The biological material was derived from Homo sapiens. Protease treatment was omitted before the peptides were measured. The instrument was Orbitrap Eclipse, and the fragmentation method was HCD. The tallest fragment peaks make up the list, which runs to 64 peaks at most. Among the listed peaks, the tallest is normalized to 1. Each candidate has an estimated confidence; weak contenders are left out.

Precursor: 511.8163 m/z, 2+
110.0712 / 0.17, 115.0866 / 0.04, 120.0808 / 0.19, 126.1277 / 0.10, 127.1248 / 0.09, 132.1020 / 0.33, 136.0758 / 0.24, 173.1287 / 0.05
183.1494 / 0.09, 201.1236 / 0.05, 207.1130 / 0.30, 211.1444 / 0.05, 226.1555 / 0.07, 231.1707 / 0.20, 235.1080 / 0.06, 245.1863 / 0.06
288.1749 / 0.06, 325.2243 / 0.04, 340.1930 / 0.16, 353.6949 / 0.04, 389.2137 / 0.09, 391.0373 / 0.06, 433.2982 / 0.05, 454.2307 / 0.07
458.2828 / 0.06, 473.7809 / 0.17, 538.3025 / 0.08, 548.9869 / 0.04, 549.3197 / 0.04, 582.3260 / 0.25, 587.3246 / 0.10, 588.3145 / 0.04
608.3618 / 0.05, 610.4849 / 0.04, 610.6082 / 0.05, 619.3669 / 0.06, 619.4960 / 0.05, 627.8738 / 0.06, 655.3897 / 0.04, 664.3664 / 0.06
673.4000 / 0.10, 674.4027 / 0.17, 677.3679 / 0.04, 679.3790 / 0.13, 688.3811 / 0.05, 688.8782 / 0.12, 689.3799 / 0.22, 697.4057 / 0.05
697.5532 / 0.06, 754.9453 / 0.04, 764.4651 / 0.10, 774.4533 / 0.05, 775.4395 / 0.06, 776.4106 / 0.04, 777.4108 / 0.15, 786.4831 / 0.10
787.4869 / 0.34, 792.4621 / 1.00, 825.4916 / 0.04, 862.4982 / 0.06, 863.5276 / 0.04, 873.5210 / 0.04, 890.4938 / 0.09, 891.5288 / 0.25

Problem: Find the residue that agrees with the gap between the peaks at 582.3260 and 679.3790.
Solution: Peak-to-peak difference 97.0530; matches proline (P), residue mass 97.0528.

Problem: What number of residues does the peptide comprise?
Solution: The peptide has 9 residues.

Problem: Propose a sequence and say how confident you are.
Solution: KPVQEPLVL
Probability: 90%
Other contenders: IPKQDPLVL (confidence 10%)
The evidence is split between these peptides.

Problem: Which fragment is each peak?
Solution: 132.1020 y1 | 226.1555 b2 | 231.1707 y2 | 325.2243 b3 | 340.1930 b6++ | 454.2307 int. PVQE | 582.3260 b5 | 664.3664 int. PVQEPL | 679.3790 b6 | 764.4651 a7 | 774.4533 b7-H2O | 775.4395 b7-NH3 | 792.4621 b7 | 873.5210 b8-H2O | 891.5288 b8

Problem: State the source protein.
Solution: Baculoviral IAP repeat-containing protein 1 (NAIP, Q13075), residues 447 to 455.

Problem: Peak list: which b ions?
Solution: b2, b3, b5, b6, b7 and b8.

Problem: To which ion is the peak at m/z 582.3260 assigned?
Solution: m/z: 582.3260 | Ion: b5 | Description: the first 5 residues (KPVQE), charge 1+